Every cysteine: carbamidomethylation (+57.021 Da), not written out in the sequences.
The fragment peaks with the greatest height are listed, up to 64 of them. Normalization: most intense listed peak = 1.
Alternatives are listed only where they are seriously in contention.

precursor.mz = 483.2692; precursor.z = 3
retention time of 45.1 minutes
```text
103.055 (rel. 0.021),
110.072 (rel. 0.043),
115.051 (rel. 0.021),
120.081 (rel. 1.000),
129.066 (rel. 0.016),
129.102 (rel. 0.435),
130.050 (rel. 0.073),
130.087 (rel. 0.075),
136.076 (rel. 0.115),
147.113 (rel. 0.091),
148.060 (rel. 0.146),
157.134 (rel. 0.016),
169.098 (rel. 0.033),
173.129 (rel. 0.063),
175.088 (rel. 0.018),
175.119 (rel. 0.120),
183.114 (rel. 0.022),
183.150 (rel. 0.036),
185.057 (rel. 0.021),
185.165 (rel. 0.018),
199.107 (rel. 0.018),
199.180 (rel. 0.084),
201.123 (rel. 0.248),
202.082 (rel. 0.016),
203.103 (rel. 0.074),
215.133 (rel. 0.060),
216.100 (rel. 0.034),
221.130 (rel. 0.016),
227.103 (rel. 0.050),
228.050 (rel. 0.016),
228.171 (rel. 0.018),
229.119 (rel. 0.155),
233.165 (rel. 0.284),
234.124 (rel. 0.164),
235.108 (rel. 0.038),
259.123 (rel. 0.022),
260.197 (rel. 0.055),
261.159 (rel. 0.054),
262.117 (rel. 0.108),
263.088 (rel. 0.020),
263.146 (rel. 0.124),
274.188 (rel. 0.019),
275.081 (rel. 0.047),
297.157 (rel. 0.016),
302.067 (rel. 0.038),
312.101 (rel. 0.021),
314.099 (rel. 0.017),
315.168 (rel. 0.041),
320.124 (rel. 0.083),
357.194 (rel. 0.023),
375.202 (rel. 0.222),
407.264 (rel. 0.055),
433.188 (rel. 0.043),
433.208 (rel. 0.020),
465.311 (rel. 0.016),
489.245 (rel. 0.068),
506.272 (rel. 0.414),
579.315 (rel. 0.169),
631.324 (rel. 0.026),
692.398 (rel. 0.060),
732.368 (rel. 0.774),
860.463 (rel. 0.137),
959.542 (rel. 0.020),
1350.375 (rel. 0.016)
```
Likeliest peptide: FLDLVKPEPAYR
Confidence: 99%
Modified residues: none
Calculated monoisotopic mass: 1446.7871 Da
Error: -0.9 ppm
Explained intensity: 55%
Bonds covered: 5 of 11
Protein: Very-long-chain (3R)-3-hydroxyacyl-CoA dehydratase 3 (Hacd3, Q8K2C9)
Position in protein: 61-72
Species: Mus musculus
Precursor neutral mass: 1446.786 Da
Peak identities: [(120.081, "imm F"), (136.076, "imm Y"), (169.098, "int PA"), (175.119, "y1"), (199.107, "int PE-CO"), (201.123, "int LD-CO"), (227.103, "int PE"), (228.171, "int VK"), (229.119, "int LD"), (233.165, "a2"), (235.108, "int AY"), (261.159, "b2"), (489.245, "y4-NH3"), (506.272, "y4"), (732.368, "y6"), (860.463, "y7")]

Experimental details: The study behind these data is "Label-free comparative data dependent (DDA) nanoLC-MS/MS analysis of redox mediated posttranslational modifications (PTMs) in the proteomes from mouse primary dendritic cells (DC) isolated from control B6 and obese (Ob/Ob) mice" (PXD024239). This one is from Mus musculus. The peptides result from digestion with trypsin. MS/MS acquired on Q Exactive HF.